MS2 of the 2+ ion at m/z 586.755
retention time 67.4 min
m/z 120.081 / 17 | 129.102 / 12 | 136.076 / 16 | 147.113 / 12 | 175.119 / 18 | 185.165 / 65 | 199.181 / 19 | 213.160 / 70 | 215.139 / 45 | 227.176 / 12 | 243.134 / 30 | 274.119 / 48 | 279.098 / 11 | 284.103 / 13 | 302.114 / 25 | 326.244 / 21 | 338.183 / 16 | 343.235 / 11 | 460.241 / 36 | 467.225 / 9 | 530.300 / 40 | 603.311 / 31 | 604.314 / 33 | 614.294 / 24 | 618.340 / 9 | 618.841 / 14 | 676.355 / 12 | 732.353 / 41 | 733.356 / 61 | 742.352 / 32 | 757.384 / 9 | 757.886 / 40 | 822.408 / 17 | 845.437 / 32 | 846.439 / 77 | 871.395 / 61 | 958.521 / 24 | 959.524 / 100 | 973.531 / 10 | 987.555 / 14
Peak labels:
175.119  y1
338.183  y2
467.225  y3
614.294  y4
742.352  y5
871.395  y6
302.114  b2
284.103  b2-H2O
274.119  a2
120.081  immonium F
136.076  immonium Y
Assignment: DWEQFEYR - secure, 99%
Molecular formula: C54H69N13O17; Calculated monoisotopic mass: 1171.4934 Da; Explained intensity: 24%; Cleavages seen: 6 of 7; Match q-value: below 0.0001
Another precursor seems to contribute: LVILEGELER (2+, m/z 585.84): b2 213.160, b3 326.244, y5 603.311, y6 732.353, y7 845.437, y8 958.521

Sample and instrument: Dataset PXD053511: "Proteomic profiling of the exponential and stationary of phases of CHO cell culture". Sample origin: Cricetulus griseus. Experimental condition: strain: CHO-K1GS (non-antibody producing); material: cell pellet; medium: CD FortiCHO with 4 mM L-glutamine; treatment: cycloheximide before harvest; dose: 100 µg/ml for 5 min; time: 96 h (exponential phase). The digestion used trypsin. MS2 spectra: HCD, acquired on Orbitrap Eclipse.